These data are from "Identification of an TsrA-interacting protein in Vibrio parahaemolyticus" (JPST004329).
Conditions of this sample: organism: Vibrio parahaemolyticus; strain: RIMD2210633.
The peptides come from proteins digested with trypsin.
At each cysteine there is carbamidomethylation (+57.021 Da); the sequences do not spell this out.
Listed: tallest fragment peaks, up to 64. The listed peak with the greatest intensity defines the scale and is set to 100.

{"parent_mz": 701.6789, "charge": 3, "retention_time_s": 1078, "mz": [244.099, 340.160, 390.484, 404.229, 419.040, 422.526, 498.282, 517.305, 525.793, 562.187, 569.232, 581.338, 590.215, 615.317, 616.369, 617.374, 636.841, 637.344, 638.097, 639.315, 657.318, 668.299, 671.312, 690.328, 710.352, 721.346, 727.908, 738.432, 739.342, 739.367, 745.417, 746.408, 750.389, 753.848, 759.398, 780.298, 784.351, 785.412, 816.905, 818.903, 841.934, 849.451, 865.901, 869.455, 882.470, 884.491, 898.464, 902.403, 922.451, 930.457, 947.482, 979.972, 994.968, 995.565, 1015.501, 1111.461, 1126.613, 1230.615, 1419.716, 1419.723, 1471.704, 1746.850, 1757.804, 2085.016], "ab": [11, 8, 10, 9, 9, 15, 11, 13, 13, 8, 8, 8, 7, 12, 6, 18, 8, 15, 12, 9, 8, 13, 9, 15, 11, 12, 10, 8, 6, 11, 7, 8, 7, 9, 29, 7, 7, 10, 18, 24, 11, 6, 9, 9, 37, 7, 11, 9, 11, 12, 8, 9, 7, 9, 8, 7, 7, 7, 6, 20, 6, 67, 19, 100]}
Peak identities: 1746.850 = y14; 882.470 = y7; 759.398 = y12²⁺; 816.905 = y13²⁺; 517.305 = y4; 668.299 = b6-NH3; 930.457 = y15²⁺; 498.282 = y8²⁺; 244.099 = b2; 995.565 = y8; 569.232 = b5-NH3; 745.417 = y6; 750.389 = y12-H2O²⁺; 616.369 = y5
Assignment: QDLNDVM[+15.9949]FEIHEVLQEK 99%
Mods: oxidation on M7; Molecular formula: C91H143N23O32S; Share of listed intensity explained: 30%; Measured neutral mass: 2102.015 Da